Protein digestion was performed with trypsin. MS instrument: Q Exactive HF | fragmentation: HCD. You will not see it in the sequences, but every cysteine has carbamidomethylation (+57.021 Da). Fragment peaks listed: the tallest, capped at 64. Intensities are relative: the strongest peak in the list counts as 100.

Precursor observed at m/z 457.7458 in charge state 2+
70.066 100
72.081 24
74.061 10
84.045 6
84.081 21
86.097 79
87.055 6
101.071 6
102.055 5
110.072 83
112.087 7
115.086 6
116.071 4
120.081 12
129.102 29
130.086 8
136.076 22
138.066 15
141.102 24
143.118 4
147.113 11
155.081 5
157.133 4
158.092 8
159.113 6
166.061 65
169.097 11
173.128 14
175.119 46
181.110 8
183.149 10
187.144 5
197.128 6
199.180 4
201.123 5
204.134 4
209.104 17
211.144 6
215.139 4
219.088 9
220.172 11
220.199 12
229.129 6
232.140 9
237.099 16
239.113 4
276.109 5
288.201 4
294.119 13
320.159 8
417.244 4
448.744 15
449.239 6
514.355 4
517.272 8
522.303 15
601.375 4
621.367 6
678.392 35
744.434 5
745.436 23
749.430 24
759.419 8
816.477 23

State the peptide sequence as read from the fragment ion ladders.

Precursor m/z = 457.7458, charge = 2+, neutral mass = 913.477 Da.

y ions in order from the C-terminus, measured from water plus a proton (19.018):
y1 175.119: +156.101 = R
y ion 522.303: +347.184 = a gap, not read here
y ion 621.367: +99.064 = V
y ion 678.392: +57.025 = G
y ion 749.430: +71.038 = A
Whole peptide (MH+) minus the last y ion: 165.05 = H with the terminal +27.99

Reading from the N-terminal end, the b series starts at a proton (1.007):
b1 166.061: +165.054 = H with the terminal +27.99
b2 237.099: +71.038 = A
b3 294.119: +57.020 = G

Putting the steps together: (+27.99)-HAGV<gap 347.184>R. This is not a full sequence.

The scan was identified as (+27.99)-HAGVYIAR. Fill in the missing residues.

Gap 347.184 -> YIA (347.185)
Its calculated mass is 913.477 Da, and the precursor gives 913.477.

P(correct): 0.90
Fragment ions: 175.119 [y1]; 522.303 [y4]; 621.367 [y5]; 678.392 [y6]; 749.430 [y7]; 166.061 [b1]; 237.099 [b2]; 294.119 [b3]; 158.092 [y1-NH3]; 229.129 [y2-NH3]; 219.088 [b2-H2O]; 276.109 [b3-H2O]; 138.066 [a1]; 209.104 [a2]; 448.744 [precursor-H2O 2+]; 320.159 [int GVY]; 72.081 [immonium V]; 86.097 [immonium L/I]; 110.072 [immonium H]; 112.087 [immonium R-NH3]; 136.076 [immonium Y]